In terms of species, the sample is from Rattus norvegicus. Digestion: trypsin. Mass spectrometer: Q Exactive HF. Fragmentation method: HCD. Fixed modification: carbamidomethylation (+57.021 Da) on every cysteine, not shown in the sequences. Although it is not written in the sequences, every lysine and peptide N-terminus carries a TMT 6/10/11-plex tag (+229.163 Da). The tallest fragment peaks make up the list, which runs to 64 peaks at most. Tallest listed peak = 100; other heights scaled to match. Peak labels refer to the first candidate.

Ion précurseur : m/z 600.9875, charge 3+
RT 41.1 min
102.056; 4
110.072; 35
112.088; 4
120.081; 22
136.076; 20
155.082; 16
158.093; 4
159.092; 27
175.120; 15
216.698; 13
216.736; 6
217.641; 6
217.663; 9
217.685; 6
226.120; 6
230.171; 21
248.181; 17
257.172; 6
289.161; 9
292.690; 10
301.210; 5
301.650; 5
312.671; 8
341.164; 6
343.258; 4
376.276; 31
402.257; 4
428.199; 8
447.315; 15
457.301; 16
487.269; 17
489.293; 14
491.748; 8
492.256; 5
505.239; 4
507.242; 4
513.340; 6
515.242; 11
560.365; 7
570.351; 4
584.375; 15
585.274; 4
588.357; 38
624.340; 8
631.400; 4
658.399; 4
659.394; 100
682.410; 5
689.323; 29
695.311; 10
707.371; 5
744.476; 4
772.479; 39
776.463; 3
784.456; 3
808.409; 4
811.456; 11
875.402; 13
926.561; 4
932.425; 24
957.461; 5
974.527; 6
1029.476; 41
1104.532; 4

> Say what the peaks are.
175.12,y1
289.16,y2
505.24,y4
301.65,y5^2
689.32,y6
875.40,y7
932.43,y8
1029.48,y9
515.24,y9^2
301.21,b1
402.26,b2
489.29,b3
588.36,b4
659.39,b5
772.48,b6
926.56,b8
158.09,y1-17
570.35,b4-18
560.37,a4
631.40,a5
155.08,internal-PG
341.16,internal-PGW
102.06,imm. E
112.09,imm. R-17
159.09,imm. W
230.17,intact tag

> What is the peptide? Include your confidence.
ATSVALPGWSPSENR
Confidence in the match: 99%

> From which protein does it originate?
Serine/threonine-protein kinase N2 (Pkn2, O08874), residues 352 to 366.

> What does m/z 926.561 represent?
mz=926.561; ion=b8; description=the first 8 residues (ATSVALPG), charge 1+